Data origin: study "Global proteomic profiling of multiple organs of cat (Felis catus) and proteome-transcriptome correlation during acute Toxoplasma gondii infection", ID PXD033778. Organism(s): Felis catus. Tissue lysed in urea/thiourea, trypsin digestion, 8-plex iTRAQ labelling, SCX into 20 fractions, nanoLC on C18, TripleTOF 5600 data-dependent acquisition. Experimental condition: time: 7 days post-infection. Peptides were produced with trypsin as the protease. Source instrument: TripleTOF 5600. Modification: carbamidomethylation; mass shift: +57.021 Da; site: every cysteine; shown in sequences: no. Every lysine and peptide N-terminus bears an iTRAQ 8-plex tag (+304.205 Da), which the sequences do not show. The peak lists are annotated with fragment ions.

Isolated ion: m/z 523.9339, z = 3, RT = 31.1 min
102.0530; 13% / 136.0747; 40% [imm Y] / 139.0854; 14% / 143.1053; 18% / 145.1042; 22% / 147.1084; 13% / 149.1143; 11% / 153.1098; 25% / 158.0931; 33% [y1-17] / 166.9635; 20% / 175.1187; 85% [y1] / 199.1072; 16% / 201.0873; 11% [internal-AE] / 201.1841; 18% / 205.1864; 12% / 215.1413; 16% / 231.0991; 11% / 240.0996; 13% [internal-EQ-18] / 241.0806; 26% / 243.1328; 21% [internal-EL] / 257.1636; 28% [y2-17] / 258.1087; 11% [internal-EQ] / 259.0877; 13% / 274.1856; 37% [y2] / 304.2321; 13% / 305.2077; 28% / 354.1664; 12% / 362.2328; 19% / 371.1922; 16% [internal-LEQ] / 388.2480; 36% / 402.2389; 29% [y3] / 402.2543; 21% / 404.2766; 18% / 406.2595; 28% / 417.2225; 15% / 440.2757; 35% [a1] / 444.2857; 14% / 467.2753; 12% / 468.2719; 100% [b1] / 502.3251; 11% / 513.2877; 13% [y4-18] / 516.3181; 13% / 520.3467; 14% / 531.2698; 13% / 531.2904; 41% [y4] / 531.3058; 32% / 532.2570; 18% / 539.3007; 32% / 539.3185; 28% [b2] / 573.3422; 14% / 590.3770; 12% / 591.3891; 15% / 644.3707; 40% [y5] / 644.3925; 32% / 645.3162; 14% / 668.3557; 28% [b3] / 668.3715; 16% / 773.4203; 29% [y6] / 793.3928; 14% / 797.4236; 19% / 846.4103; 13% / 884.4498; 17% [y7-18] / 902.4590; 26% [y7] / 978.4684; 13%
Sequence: YAEEELEQVR
Estimated confidence: very high, 99%
Molecular formula: C61[13C]7H108N17[15N]O24 | Monoisotopic mass: 1568.7989 Da | Error: -12.1 ppm | Share of listed intensity explained: 47% | Protein match: SAM domain-containing protein (STIM1, A0ABI7ZNF4) | Residues: 316-325